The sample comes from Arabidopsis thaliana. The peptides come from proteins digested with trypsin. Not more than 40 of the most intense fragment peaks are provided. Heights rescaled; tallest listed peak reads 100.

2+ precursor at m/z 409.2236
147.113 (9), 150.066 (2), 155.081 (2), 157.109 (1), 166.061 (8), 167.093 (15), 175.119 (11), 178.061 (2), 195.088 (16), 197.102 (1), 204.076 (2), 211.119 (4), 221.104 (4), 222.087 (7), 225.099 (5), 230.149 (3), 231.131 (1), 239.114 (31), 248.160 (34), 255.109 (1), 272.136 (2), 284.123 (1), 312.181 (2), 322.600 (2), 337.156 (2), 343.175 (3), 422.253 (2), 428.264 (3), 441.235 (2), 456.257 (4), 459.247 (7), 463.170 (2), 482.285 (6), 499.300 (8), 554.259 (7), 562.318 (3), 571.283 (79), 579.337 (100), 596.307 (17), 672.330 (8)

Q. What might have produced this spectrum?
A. {"THPGIHR": "probable, 95%"}

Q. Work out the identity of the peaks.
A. 157.109 y1-H2O; 175.119 y1; 211.119 a2; 221.104 b2-H2O; 239.114 b2; 312.181 y2; 482.285 y4; 562.318 y5-NH3; 579.337 y5